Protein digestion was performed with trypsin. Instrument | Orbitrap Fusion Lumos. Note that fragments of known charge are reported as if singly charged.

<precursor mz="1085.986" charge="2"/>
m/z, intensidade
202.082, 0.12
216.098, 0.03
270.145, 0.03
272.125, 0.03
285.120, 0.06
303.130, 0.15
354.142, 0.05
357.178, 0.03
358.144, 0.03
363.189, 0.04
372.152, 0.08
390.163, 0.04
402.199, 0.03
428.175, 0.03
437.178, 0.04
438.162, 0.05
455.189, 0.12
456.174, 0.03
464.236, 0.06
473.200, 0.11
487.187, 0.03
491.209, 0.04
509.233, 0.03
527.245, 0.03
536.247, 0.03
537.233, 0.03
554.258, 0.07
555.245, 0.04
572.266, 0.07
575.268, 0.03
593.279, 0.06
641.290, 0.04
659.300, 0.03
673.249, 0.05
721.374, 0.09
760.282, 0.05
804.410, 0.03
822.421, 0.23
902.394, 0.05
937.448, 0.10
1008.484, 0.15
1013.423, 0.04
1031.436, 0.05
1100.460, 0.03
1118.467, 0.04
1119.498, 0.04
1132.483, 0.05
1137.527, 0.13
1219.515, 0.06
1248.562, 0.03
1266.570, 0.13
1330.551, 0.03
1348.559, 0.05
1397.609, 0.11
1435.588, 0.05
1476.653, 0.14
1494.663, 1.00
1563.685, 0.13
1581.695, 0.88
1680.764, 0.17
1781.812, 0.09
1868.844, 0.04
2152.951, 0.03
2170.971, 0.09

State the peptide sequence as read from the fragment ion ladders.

With a charge of 2+, the precursor at m/z 1085.986 amounts to 2169.957 Da as a neutral molecule.

y ions read from the C-terminal end; the starting point is water plus a proton (19.018):
y? 363.189: +344.171 = an unresolved gap
y? 464.236: +101.047 = T
y? 593.279: +129.043 = E
y? 721.374: +128.095 = K
y? 822.421: +101.047 = T
y? 937.448: +115.027 = D
y? 1008.484: +71.036 = A
y? 1137.527: +129.043 = E
y? 1266.570: +129.043 = E
y? 1397.609: +131.039 = M
y? 1494.663: +97.054 = P
y? 1581.695: +87.032 = S
y? 1680.764: +99.069 = V
y? 1781.812: +101.048 = T
y? 1868.844: +87.032 = S
MH+ - last y ion: 302.12 = an unresolved gap

Take a proton (1.007) as the start and read the b series from the N-terminus:
b2 202.082: +201.075 = a gap consistent with N + S
b3 303.130: +101.048 = T
b4 390.163: +87.033 = S
b5 491.209: +101.046 = T

Reading, N- to C-terminus: [gap 201.075]TSTVSPMEEADTKET[gap 344.171] (unresolved stretches are given as masses).

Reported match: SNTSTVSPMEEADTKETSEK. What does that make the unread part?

- SN: calculated 201.075, observed 201.075
- SEK: calculated 344.170, observed 344.171
The peptide's calculated mass is 2169.958 Da.

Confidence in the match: 99%
Fragment annotation: 363.189 y3, 464.236 y4, 593.279 y5, 721.374 y6, 822.421 y7, 937.448 y8, 1008.484 y9, 1137.527 y10, 1266.570 y11, 1397.609 y12, 1494.663 y13, 1581.695 y14, 1680.764 y15, 1781.812 y16, 1868.844 y17, 202.082 b2, 303.130 b3, 390.163 b4, 491.209 b5, 575.268 y5-H2O, 804.410 y7-H2O, 1248.562 y11-H2O, 1476.653 y13-H2O, 1563.685 y14-H2O, 285.120 b3-H2O, 372.152 b4-H2O, 473.200 b5-H2O, 572.266 b6-H2O, 659.300 b7-H2O, 2170.971 precursor, 216.098 NT internal, 358.144 PME internal, 487.187 PMEE internal, 673.249 PMEEAD internal